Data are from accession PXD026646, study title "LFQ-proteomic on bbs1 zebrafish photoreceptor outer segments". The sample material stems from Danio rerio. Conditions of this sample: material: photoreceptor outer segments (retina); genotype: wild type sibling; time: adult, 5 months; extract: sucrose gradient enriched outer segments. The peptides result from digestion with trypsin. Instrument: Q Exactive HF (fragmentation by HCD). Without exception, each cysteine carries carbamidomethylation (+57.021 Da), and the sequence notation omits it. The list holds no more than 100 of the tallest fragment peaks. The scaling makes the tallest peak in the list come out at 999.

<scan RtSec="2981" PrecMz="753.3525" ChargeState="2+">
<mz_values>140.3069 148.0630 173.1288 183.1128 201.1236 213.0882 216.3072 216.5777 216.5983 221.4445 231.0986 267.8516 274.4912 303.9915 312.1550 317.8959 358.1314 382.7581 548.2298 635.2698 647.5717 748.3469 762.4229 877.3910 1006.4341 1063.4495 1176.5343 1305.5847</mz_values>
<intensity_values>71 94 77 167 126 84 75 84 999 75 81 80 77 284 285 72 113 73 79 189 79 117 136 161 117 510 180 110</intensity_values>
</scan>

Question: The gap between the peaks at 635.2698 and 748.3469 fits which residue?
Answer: The distance between the peaks is 113.0771, which fits the residue mass of leucine or isoleucine (L/I), 113.0841.

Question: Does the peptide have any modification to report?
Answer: Nope.

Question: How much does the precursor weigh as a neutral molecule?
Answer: 1504.690 Da, from (m/z − 1.00728) × 2.

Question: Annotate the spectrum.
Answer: 548.2298: y4; 635.2698: y5; 748.3469: y6; 877.3910: y7; 1006.4341: y8; 1063.4495: y9; 1176.5343: y10; 1305.5847: y11; 201.1236: b2; 183.1128: b2-H2O; 312.1550: b3-H2O; 173.1288: a2; 213.0882: int TE-H2O; 231.0986: int TE

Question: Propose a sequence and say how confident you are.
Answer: VTELGEELSDEER (99%)

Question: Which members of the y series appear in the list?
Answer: y4, y5, y6, y7, y8, y9, y10 and y11.